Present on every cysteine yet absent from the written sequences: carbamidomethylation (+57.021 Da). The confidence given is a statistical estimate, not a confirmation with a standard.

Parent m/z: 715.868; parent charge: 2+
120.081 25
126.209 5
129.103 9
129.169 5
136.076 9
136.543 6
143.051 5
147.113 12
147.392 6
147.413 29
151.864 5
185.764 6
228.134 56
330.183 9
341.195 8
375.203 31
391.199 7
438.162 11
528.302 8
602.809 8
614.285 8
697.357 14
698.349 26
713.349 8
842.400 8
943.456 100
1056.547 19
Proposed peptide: LNFITEVDSAHGK
Confidence: high
Elemental formula: C63H99N17O21
Theoretical neutral mass: 1429.7201 Da
Cleavages seen: 8 of 12
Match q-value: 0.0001
Organism: Trichoplusia ni
Observed mass: 1429.721 Da
Residues whose order the peaks leave open: L1-N2, D8-A10, H11-G12
Interpreted peaks:
* 147.11 = y1
* 341.20 = y3
* 614.29 = y6
* 713.35 = y7
* 842.40 = y8
* 943.46 = y9
* 1056.55 = y10
* 228.13 = b2
* 375.20 = b3
* 129.10 = y1-18
* 120.08 = immonium F

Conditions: Species in the dataset: Spodoptera frugiperda and Trichoplusia ni. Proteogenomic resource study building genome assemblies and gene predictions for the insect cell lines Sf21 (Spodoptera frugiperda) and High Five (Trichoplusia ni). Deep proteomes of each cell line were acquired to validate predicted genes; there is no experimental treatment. Recorded for this sample: strain: High Five; material: cells; extract: tryptic peptides, high pH reversed-phase prefractionated; method: MaxQuant Andromeda peak list, HCD FTMS. Digestion: trypsin. Note that fragments of known charge are reported as if singly charged.